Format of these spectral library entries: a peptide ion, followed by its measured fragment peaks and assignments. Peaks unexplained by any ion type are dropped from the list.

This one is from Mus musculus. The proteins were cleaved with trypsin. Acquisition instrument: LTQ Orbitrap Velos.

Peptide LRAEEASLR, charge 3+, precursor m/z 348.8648
86.0968(999) "imm. L/I"
102.0552(236) "imm. E"
175.1187(652) "y1"
253.1655(268) "b2-NH3"
270.1933(146) "b2"
288.2029(165) "y2"
375.2344(370) "y3"
442.2772(164) "a4"
446.2730(195) "y4"
470.2685(246) "b4"
571.3170(106) "a5"
599.3113(137) "b5"
Reliability: almost certain

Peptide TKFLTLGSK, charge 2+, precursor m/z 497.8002
74.0606(59) "a1"
86.0968(453) "imm. L/I"
120.0807(999) "imm. F"
129.1021(849) "y1-H2O"
147.1128(97) "y1"
230.1524(67) "b2"
291.1654(93) "y3"
404.2492(64) "y4"
505.3023(53) "y5"
765.4399(62) "y7"
Reliability: almost certain

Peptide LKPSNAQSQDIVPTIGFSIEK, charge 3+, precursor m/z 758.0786
171.1124(176) "int. IG"
201.1234(149) "int. SI"
242.1862(252) "b2"
258.1447(144) "y2-H2O"
276.1578(125) "y2"
292.1288(223) "int. GFS"
476.2722(280) "y4"
496.2797(149) "y9(2+)"
603.3129(106) "int. PTIGFS"
623.3372(146) "y5"
680.3619(473) "y6"
793.4444(319) "y7"
894.4875(255) "y8"
991.5424(999) "y9"
1069.5265(514) "b10"
1090.6320(116) "y10"
Reliability: almost certain